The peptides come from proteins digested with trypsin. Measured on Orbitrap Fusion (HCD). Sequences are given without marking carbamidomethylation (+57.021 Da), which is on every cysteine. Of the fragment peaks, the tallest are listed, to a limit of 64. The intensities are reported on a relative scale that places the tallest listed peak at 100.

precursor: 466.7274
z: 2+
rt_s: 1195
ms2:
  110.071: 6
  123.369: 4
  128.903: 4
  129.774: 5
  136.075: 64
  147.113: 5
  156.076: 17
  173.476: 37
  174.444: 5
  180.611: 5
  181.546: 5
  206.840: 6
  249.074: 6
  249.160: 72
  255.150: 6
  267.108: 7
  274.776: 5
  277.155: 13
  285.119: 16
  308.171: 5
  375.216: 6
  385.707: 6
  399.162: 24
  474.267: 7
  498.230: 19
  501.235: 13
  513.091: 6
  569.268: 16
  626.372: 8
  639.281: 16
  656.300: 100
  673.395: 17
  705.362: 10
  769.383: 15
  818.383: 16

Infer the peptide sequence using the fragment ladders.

Precursor m/z 466.7274 at 2+ works out to 931.440 Da neutral mass.

The y ions, taken from the C-terminus, build up from water plus a proton (19.018):
y1 156.076: +137.058 = H
y2 285.119: +129.043 = E
y3 399.162: +114.043 = N
y4 498.230: +99.068 = V
y5 569.268: +71.038 = A
y6 656.300: +87.032 = S
y7 769.383: +113.083 = L/I
Whole peptide (MH+) minus the last y ion: 163.06 = Y

The match is YLSAVNEH (calculated mass 931.440 Da). Caveat: nothing in these steps tells L from I.

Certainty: 99%
Assignments: {"110.071": "immonium H", "136.075": "immonium Y", "156.076": "y1", "249.160": "a2", "267.108": "y2-H2O", "277.155": "b2", "285.119": "y2", "399.162": "y3", "498.230": "y4", "569.268": "y5", "656.300": "y6", "769.383": "y7"}